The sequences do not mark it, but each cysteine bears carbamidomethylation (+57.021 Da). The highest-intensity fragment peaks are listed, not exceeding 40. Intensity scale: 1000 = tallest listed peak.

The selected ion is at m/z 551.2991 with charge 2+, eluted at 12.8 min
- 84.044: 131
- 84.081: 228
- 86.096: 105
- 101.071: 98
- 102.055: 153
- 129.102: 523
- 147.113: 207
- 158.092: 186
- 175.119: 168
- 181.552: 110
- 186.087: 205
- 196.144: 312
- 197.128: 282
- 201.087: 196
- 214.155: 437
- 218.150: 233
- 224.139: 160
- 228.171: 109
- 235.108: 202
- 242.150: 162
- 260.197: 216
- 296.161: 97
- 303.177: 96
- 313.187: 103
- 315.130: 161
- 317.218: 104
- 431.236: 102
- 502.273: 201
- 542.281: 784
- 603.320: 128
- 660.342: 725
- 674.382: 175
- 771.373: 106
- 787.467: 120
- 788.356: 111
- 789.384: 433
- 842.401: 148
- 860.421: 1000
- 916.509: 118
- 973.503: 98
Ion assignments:
  147.113 y1
  260.197 y2
  674.382 y6
  787.467 y7
  916.509 y8
  186.087 b2
  315.130 b3
  842.401 b8
  129.102 y1-18
  158.092 a2
  84.044 Imm-E-18
  84.081 Imm-K-17
  86.096 Imm-L/I
  102.055 Imm-E
Likeliest peptide: NAEIGNKDIK
Confidence: almost certain, 99%
Mods: none | Elemental formula: C46H80N14O17 | Monoisotopic mass: 1100.5826 Da | Precursor error: +1.0 ppm | Matched intensity: 29% | Backbone bonds with an ion: 5 of 9 | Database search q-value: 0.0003 | From protein: Dolichyl-diphosphooligosaccharide--protein glycosyltransferase subunit STT3B (STT3B, Q8TCJ2) | Precursor neutral mass: 1100.584 Da | Residues whose order the peaks leave open: N1-A2, G5-D8
Another precursor seems to contribute: QLAEGTAQQR (2+, m/z 551.29): y1 175.119, b2 242.150, y2 303.177, b3 313.187, y3 431.236, y4 502.273, y5 603.320, y6 660.342, y7 789.384, y8 860.421, y9 973.503

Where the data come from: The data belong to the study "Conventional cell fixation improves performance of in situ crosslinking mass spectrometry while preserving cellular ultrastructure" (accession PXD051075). Species listed for the study: Escherichia coli and Homo sapiens. Recorded for this sample: strain: A549; material: cells; treatment: no fixation; dose: 1 mM labeling reagent; time: 30 min labeling; medium: Ham's F-12K with 10% FBS. Cleaved with trypsin. Fragmentation: HCD; instrument: Orbitrap Eclipse.